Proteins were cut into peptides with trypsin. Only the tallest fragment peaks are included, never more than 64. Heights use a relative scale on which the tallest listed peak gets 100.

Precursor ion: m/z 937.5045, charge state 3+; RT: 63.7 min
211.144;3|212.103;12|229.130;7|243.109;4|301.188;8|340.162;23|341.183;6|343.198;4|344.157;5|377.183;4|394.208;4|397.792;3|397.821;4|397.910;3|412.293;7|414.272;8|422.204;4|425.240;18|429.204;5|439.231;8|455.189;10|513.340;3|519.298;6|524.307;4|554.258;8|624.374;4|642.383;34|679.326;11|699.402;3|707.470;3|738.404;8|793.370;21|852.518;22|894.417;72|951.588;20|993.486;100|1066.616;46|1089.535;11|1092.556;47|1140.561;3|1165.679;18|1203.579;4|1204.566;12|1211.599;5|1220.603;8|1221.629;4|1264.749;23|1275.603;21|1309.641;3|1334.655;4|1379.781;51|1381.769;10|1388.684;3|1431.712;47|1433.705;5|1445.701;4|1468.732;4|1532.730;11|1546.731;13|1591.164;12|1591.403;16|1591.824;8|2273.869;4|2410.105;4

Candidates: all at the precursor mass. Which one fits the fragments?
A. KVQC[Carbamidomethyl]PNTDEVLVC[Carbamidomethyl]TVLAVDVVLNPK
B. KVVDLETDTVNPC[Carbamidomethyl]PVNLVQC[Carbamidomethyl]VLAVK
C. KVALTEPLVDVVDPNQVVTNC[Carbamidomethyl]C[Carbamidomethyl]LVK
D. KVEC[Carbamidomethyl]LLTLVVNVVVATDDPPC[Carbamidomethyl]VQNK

The answer is C.

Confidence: probable
Matched peaks: b2-NH3 at 211.14 | internal-PN at 212.10 | internal-NQ at 243.11 | internal-PNQ at 340.16 | b4 at 412.29 | internal-PLVD at 425.24 | internal-PNQV at 439.23 | internal-DPNQ at 455.19 | b5 at 513.34 | y4 at 519.30 | internal-PLVDV at 524.31 | b6-H2O at 624.37 | b6 at 642.38 | y5 at 679.33 | y6 at 793.37 | b8 at 852.52 | y7 at 894.42 | b9 at 951.59 | y8 at 993.49 | b10 at 1066.62 | y9 at 1092.56 | b11 at 1165.68 | y10-NH3 at 1203.58 | y10 at 1220.60 | b12 at 1264.75 | y11 at 1334.66 | b13 at 1379.78 | y12 at 1431.71 | y13 at 1546.73